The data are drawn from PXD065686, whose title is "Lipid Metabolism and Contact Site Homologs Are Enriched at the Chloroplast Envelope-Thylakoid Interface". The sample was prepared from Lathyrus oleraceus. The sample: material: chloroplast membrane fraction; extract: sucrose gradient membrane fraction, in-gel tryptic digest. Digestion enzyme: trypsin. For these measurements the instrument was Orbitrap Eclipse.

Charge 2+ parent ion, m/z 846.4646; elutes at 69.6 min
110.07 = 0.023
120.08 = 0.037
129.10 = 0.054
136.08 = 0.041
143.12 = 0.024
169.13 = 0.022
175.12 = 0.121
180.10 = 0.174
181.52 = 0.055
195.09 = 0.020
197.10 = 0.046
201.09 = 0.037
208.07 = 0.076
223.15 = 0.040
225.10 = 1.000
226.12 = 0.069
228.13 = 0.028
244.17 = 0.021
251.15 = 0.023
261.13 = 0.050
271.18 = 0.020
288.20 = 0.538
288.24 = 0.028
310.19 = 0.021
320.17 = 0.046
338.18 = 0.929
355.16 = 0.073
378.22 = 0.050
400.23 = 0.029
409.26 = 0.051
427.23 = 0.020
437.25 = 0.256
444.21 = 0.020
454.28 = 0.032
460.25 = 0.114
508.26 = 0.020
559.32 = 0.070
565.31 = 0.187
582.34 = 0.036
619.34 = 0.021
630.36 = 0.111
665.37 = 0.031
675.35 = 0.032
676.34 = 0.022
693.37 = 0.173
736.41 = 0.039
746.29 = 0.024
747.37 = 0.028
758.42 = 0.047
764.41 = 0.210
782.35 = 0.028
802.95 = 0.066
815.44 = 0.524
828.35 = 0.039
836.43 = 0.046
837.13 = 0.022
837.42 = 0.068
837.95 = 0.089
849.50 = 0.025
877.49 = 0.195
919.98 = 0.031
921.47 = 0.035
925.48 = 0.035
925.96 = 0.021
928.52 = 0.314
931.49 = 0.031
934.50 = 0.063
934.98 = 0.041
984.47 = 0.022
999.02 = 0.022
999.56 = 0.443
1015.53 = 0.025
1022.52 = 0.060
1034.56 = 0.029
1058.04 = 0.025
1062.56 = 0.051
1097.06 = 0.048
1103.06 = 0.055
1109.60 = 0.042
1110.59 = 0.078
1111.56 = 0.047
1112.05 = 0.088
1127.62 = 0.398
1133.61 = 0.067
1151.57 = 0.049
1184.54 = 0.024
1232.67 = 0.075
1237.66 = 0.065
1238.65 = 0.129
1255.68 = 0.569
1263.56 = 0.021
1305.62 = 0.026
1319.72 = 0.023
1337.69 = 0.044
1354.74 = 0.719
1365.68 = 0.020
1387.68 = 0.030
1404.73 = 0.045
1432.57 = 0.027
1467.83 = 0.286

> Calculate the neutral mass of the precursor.
Subtract 1.00728 from the m/z and multiply the result by 2: 1690.915 Da.

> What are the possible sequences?
SHIVQQAIGQAVGDLR
Confidence in the match: firm, 99%

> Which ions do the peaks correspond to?
110.07: immonium H; 175.12: y1; 197.10: a2; 223.15: int HI-CO; 225.10: b2; 228.13: int VQ; 251.15: int HI; 271.18: y2-NH3; 288.20: y2; 310.19: a3; 320.17: b3-H2O; 338.18: b3; 409.26: a4; 427.23: int VQQA; 437.25: b4; 460.25: y4; 559.32: y5; 565.31: b5; 619.34: y12-H2O^2; 630.36: y6; 665.37: a6; 675.35: b6-H2O; 676.34: b6-NH3; 693.37: b6; 736.41: a7; 747.37: b7-NH3; 758.42: y7; 764.41: b7; 802.95: y15^2; 815.44: y8; 837.95: precursor-NH3^2; 849.50: a8; 877.49: b8; 928.52: y9; 934.50: b9; 999.56: y10; 1062.56: b10; 1109.60: y11-H2O; 1110.59: y11-NH3; 1127.62: y11; 1133.61: b11; 1232.67: b12; 1237.66: y12-H2O; 1238.65: y12-NH3; 1255.68: y12; 1354.74: y13; 1404.73: b14; 1467.83: y14

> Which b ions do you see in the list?
b2, b3, b4, b5, b6, b7, b8, b9, b10, b11, b12 and b14.